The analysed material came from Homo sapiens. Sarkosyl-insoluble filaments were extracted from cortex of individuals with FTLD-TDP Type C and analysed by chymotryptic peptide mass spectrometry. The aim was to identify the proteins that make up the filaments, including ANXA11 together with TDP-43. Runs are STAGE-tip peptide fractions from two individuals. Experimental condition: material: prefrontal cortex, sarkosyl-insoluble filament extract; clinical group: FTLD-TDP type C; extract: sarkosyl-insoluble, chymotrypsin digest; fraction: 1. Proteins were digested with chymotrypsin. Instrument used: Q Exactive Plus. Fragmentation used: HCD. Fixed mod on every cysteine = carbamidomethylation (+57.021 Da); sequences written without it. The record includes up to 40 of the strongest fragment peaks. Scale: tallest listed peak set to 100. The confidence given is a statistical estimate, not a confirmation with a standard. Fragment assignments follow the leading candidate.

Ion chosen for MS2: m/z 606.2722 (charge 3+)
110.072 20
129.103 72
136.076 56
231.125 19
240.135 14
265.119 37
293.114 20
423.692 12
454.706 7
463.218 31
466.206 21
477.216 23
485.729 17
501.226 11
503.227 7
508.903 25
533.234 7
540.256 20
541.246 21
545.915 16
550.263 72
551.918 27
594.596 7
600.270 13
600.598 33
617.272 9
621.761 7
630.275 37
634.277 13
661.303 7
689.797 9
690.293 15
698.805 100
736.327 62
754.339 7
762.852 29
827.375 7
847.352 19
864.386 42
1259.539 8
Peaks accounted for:
550.263 → y4
736.327 → y6 +GE
864.386 → y7 +Q
501.226 → y8 2+ +H
1259.539 → y11 +GNS
630.275 → y11 2+
698.805 → y12 2+ +H
466.206 → y12 3+
762.852 → y13 2+ +K
508.903 → y13 3+
827.375 → y14 2+ +E
551.918 → y14 3+
293.114 → b2 +YE
477.216 → b8 2+
541.246 → b9 2+ +Q
634.277 → b11 2+ +GE
533.234 → y4-NH3
847.352 → y7-NH3
423.692 → y7-H2O 2+
621.761 → y11-NH3 2+
689.797 → y12-H2O 2+
690.293 → y12-NH3 2+
754.339 → y13-NH3 2+
540.256 → b4-H2O
265.119 → a2
600.270 → prec-H2O 3+
600.598 → prec-NH3 3+
110.072 → imm. H
136.076 → imm. Y
Peptide call: YEKHGNSHQGEPRDY
Conf.: 0.99
Mods: none
Molecular formula: C77H109N25O27
Monoisotopic mass: 1815.7925 Da
Mass error: +1.3 ppm
Matched intensity: 79%
Backbone bonds with an ion: 8 of 14
Protein match: Keratin, type I cytoskeletal 10 (KRT10, P13645)
Residues: 182-196